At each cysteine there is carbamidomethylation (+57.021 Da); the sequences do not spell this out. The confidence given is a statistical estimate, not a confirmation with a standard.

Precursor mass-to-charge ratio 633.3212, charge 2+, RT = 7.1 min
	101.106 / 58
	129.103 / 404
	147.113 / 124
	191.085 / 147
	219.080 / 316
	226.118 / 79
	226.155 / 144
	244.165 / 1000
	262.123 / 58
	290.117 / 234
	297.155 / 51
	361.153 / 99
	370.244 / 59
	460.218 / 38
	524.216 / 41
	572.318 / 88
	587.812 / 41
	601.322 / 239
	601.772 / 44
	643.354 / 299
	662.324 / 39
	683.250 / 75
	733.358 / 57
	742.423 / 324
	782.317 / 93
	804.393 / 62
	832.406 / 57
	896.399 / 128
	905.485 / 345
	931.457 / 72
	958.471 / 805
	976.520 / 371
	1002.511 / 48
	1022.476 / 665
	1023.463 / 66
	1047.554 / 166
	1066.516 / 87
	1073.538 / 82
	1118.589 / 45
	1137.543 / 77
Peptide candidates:
1. M(+15.99)AAAYVAGRDPK, probability 99%
Modifications: oxidation on M1
Theoretical neutral mass: 1264.6234 Da
Precursor error: +3.5 ppm
Fragment assignments: y1-H2O (129.103) | y1 (147.113) | a2 (191.085) | b2 (219.080) | b3-CH4SO (226.118) | y2-H2O (226.155) | y2 (244.165) | a3 (262.123) | b3 (290.117) | b4-CH4SO (297.155) | b4 (361.153) | b5-CH4SO (460.218) | b5 (524.216) | y5 (572.318) | p-CH4SO²⁺ (601.322) | y6 (643.354) | y7 (742.423) | y8 (905.485) | b10-CH4SO (958.471) | y9 (976.520) | b10 (1022.476) | y10 (1047.554) | y11 (1118.589)

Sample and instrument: Sample origin: Sordaria macrospora. Conditions of this sample: strain: R19027 (wild type); genotype: wild type; genome: PRJNA391581; material: mycelium; time: 7 days; medium: BMM liquid medium; method: trypsin digestion, pH 8. The peptides come from proteins digested with trypsin.